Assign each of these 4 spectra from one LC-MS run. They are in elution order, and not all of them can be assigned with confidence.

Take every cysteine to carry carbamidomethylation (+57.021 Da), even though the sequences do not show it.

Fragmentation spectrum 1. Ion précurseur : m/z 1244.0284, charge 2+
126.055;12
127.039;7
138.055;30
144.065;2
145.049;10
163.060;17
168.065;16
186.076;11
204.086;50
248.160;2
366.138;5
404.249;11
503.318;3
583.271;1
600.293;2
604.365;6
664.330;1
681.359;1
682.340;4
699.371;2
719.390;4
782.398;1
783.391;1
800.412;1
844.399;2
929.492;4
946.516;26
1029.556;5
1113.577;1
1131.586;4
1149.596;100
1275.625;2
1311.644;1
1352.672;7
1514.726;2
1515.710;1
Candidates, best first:
#1 LN(+1540.53)DTVGVTK [90%]
Intensity explained: 81%
Explained peaks: 1149.60 [Y1] | 204.09 [oxonium HexNAc] | 138.06 [oxonium HexNAc fragment] | 946.52 [Y0] | 168.07 [oxonium HexNAc-2H2O] | 186.08 [oxonium HexNAc-H2O] | 404.25 [y4] | 1352.67 [Y2] | 604.37 [y6] | 366.14 [oxonium HexHexNAc] | 682.34 [b7-17] | 719.39 [y7] | 503.32 [y5] | 144.07 [oxonium HexNAc fragment] | 248.16 [y2] | 699.37 [b7] | 1514.73 [Y3] | 600.29 [b6] | 681.36 [b7-18] | 783.39 [b8-17] | 800.41 [b8] | 782.40 [b8-18] | 583.27 [b6-17]

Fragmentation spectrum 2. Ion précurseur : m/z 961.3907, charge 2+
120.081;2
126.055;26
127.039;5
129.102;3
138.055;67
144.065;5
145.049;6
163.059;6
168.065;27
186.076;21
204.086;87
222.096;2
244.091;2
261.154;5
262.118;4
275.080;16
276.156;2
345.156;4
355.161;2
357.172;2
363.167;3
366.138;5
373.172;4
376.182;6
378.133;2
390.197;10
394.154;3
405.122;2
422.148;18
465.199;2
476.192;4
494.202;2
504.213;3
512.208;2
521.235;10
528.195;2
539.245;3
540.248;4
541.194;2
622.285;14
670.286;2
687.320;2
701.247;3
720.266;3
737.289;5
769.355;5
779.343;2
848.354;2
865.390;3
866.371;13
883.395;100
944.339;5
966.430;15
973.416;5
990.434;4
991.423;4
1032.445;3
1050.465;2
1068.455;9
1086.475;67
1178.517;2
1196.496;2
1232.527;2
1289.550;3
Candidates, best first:
#1 N(+1038.38)FTMNEK [90%]
Intensity explained: 72%
Explained peaks: 883.40 [Y0] | 204.09 [oxonium HexNAc] | 1086.48 [Y1] | 138.06 [oxonium HexNAc fragment] | 168.07 [oxonium HexNAc-2H2O] | 186.08 [oxonium HexNAc-H2O] | 622.29 [y5] | 521.24 [y4] | 390.20 [y3] | 376.18 [y6-18^2+] | 737.29 [b6] | 769.36 [y6] | 144.07 [oxonium HexNAc fragment] | 366.14 [oxonium HexHexNAc] | 476.19 [b4-18] | 262.12 [b2] | 373.17 [y3-17] | 345.16 [b3-18] | 1289.55 [Y2] | 363.17 [b3] | 129.10 [y1-18] | 504.21 [y4-17] | 720.27 [b6-17] | 528.20 [oxonium Hex2HexNAc] | 120.08 [imm F] | 244.09 [int(NE)] | 276.16 [y2] | 494.20 [b4] | 1232.53 [Y1+Fuc]

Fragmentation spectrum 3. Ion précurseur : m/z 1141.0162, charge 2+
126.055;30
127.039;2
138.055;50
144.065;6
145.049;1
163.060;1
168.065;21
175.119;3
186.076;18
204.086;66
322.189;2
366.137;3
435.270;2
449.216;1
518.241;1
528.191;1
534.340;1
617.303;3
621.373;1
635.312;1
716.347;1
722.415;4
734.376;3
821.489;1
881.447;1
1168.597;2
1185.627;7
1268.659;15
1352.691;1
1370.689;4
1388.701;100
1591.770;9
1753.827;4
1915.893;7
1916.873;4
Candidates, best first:
#1 SYN(+1095.40)VTSVLFR [90%]
Intensity explained: 78%
Explained peaks: 1388.70 [Y1] | 204.09 [oxonium HexNAc] | 138.06 [oxonium HexNAc fragment] | 168.07 [oxonium HexNAc-2H2O] | 186.08 [oxonium HexNAc-H2O] | 1915.89 [Y4] | 1185.63 [Y0] | 144.07 [oxonium HexNAc fragment] | 1753.83 [Y3] | 722.42 [y6] | 366.14 [oxonium HexHexNAc] | 175.12 [y1] | 435.27 [y3] | 322.19 [y2] | 821.49 [y7] | 621.37 [y5] | 528.19 [oxonium Hex2HexNAc] | 534.34 [y4]

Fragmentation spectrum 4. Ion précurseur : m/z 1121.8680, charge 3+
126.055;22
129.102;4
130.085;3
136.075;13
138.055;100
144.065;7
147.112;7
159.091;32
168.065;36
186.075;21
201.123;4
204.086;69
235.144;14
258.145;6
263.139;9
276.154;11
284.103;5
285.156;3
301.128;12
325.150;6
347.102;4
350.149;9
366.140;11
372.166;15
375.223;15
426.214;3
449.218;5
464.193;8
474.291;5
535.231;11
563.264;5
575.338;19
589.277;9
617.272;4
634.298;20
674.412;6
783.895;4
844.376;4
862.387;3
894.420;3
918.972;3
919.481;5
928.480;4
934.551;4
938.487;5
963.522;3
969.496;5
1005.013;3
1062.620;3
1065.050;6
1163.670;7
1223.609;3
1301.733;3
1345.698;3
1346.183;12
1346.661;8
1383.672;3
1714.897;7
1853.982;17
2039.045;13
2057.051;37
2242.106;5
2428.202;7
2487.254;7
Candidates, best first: none found

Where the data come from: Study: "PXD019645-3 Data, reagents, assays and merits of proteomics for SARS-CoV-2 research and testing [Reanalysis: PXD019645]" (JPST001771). The study provides deep proteomes of cell line models used in SARS-CoV-2 research (Calu-3, Caco-2, ACE2-transfected A549, Vero E6) and follows proteome changes upon SARS-CoV-2 infection of Vero E6 cells. It also builds spectral libraries for DIA and PRM assays of viral proteins. Conditions of this sample: material: cells. The protease used was trypsin. Measurements were performed with Orbitrap Fusion Lumos as the instrument.